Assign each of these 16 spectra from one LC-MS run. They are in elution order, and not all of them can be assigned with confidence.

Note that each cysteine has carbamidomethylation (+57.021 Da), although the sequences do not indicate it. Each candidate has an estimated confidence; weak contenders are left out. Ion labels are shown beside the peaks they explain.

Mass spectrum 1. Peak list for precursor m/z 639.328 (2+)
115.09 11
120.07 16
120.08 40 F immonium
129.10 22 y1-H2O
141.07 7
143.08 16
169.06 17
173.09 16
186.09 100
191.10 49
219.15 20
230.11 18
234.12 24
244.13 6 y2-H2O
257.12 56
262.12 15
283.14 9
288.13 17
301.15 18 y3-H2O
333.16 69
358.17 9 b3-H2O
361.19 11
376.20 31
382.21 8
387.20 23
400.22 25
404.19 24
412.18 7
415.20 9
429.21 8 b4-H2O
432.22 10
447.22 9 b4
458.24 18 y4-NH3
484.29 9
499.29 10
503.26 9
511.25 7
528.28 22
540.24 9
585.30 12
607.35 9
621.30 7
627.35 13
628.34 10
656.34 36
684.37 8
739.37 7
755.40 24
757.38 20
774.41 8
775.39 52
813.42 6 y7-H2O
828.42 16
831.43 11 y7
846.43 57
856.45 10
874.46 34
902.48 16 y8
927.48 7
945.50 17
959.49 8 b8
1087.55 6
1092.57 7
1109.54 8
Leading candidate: IFDAIQDRGDK
Reliability: 25%
Observed mass: 1276.641 Da

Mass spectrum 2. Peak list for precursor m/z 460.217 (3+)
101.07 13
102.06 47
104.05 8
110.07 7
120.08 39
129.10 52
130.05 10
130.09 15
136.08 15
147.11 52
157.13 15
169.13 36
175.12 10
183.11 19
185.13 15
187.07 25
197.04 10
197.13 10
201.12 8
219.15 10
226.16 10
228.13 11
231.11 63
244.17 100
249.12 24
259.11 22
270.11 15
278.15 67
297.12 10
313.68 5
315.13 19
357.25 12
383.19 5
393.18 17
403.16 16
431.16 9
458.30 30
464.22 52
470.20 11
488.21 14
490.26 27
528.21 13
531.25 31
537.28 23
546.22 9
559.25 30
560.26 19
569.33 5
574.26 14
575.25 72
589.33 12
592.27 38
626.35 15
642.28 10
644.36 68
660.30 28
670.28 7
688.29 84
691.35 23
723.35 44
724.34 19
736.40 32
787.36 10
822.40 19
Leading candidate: unknown
Observed mass: 1377.629 Da

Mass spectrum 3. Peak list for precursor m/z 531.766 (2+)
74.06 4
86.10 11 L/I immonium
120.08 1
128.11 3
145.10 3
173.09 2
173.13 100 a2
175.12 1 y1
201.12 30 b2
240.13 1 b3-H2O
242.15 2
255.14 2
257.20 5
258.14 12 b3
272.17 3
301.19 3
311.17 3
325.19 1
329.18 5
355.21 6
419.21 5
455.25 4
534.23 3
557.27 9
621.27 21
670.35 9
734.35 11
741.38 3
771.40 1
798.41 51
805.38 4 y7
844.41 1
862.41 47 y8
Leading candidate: SLGLEMGAER
Reliability: 30%
Observed mass: 1061.517 Da

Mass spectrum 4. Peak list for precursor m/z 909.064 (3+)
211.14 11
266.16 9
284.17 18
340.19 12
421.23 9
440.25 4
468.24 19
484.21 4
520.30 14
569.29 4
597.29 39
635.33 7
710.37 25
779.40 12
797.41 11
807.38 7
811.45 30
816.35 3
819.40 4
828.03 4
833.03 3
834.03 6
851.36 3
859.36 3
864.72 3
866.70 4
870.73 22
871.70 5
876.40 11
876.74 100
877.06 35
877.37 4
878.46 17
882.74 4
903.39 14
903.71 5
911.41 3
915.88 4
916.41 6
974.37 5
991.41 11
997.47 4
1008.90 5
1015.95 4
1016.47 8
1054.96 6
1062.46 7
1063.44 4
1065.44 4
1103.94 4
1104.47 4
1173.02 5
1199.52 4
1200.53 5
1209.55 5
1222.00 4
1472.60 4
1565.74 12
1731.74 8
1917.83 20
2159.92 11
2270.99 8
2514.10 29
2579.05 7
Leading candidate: unidentified
Observed mass: 2724.170 Da

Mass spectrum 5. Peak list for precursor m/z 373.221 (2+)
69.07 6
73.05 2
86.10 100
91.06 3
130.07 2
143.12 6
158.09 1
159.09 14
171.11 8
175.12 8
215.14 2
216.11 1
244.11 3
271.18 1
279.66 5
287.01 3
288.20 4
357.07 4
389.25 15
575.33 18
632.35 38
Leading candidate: not identified
Observed mass: 744.427 Da

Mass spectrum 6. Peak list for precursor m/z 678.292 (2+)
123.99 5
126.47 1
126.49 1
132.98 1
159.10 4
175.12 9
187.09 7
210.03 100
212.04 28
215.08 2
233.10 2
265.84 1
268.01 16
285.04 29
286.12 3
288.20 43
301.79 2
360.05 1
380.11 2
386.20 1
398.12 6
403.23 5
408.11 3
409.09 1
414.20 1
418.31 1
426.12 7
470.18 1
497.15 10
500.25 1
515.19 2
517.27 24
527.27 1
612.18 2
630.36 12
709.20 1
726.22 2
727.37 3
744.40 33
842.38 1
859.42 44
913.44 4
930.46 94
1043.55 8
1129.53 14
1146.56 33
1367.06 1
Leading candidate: no reliable match
Observed mass: 1354.569 Da

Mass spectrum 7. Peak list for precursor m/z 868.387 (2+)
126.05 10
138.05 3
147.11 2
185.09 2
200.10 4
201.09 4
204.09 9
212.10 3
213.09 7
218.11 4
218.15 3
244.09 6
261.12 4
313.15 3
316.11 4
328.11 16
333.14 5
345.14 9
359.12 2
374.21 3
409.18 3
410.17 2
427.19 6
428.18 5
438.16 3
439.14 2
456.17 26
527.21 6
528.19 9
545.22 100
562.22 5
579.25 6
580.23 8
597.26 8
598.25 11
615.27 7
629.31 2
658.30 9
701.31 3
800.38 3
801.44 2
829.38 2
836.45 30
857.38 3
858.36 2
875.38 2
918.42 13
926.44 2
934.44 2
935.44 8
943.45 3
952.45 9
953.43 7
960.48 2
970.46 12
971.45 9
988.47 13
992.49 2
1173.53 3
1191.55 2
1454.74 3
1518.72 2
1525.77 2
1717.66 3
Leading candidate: no reliable match
Observed mass: 1734.759 Da

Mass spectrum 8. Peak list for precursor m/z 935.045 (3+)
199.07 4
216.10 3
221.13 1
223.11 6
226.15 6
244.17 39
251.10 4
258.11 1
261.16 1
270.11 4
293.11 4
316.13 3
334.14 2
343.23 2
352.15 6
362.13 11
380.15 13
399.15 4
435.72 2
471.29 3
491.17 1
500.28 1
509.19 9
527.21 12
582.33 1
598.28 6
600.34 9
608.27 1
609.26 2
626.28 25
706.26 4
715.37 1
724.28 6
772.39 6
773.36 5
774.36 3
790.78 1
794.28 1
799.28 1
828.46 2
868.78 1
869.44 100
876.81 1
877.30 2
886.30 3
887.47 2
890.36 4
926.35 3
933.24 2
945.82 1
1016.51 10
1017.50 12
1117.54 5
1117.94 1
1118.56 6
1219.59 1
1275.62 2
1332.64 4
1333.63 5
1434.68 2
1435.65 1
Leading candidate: unidentified
Observed mass: 2802.113 Da

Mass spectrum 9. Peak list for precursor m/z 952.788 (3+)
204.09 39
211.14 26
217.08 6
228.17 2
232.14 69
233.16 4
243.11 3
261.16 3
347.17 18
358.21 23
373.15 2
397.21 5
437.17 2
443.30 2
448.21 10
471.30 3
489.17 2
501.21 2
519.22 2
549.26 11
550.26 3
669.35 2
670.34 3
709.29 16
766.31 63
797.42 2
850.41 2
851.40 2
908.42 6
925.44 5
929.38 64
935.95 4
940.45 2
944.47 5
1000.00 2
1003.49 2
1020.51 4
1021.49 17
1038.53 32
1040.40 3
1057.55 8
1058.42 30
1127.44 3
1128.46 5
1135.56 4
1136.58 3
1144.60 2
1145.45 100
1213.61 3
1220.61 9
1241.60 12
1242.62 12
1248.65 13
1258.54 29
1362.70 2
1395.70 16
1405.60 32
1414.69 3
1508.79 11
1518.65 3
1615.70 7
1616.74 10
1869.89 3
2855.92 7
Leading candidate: no reliable match
Observed mass: 2855.342 Da

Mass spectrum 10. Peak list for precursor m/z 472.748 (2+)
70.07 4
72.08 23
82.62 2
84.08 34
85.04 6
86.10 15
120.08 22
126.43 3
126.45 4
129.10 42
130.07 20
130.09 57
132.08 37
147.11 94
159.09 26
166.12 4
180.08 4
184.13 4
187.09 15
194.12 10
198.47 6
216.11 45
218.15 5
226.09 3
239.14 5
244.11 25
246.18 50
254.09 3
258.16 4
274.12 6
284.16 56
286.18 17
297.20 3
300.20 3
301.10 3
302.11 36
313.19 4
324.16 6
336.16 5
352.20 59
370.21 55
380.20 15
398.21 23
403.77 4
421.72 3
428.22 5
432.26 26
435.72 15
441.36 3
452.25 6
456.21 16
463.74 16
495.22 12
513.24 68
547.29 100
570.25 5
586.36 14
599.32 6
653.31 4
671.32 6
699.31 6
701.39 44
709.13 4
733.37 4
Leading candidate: unassigned
Observed mass: 943.481 Da

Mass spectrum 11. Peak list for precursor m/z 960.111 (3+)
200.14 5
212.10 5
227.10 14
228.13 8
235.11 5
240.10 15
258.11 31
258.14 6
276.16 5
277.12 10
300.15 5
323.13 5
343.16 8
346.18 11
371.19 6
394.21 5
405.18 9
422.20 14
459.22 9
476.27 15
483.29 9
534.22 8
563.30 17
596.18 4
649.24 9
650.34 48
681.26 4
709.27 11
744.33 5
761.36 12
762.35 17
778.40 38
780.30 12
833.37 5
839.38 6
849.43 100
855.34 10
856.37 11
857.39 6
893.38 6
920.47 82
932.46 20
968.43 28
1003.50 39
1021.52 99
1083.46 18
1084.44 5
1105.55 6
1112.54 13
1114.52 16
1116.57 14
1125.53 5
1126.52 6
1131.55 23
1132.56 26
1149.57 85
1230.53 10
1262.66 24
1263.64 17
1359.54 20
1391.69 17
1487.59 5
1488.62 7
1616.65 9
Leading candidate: no reliable match
Observed mass: 2877.311 Da

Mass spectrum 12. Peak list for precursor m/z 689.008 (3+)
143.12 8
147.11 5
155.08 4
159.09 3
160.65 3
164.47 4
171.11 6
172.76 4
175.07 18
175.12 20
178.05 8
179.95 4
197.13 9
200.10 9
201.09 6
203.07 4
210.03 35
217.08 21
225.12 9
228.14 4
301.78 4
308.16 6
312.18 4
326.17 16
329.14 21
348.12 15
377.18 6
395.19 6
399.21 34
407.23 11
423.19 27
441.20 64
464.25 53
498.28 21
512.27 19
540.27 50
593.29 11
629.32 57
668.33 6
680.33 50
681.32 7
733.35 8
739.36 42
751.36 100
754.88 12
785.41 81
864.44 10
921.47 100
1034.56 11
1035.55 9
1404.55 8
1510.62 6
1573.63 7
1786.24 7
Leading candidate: unknown
Observed mass: 2064.002 Da

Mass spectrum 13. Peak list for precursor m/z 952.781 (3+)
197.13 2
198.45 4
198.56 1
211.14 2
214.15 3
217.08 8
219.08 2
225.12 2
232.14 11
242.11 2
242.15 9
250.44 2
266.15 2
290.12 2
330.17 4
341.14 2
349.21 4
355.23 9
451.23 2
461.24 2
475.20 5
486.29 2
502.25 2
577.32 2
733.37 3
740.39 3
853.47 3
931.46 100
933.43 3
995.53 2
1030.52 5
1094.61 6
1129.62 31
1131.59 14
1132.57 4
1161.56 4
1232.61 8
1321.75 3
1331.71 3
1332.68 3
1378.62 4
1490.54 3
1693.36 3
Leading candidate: none found
Observed mass: 2855.321 Da

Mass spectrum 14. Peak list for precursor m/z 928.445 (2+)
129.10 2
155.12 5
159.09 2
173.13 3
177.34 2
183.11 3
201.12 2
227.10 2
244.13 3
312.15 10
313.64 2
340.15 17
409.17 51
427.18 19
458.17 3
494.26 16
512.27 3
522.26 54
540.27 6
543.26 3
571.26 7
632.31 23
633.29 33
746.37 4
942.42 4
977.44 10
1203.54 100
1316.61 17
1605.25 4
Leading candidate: unassigned
Observed mass: 1854.875 Da

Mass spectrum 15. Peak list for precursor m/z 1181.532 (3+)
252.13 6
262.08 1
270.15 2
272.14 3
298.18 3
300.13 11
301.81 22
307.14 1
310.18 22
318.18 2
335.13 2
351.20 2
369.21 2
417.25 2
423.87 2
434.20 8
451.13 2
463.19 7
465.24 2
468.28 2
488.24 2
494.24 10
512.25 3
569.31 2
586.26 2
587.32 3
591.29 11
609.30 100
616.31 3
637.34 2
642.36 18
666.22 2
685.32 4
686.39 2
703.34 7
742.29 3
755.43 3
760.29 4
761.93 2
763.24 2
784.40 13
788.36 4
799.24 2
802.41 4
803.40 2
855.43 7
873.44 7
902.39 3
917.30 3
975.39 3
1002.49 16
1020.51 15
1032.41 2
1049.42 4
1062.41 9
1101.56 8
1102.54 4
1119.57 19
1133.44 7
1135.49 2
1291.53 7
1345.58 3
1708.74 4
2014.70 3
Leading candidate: no reliable match
Observed mass: 3541.574 Da

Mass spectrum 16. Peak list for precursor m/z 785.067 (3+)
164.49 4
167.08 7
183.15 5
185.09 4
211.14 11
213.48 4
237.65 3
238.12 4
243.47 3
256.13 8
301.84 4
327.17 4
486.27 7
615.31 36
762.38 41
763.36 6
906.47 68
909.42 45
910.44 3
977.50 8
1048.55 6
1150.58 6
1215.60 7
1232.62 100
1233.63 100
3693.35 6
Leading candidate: unidentified
Observed mass: 2352.179 Da

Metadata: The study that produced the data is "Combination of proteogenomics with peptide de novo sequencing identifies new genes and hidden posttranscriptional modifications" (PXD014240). Sample species: Sordaria macrospora. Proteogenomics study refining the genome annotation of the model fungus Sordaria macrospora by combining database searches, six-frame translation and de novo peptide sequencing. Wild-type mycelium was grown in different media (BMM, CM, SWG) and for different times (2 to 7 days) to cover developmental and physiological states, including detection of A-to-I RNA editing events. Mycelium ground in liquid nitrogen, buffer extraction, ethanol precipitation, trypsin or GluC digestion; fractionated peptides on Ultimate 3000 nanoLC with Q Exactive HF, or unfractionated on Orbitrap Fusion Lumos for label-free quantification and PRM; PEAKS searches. Experimental condition: strain: R19027 (wild type); genotype: wild type; genome: PRJNA391581; material: mycelium; time: 7 days; medium: BMM liquid medium; method: trypsin digestion, pH 8. For digestion, trypsin was used.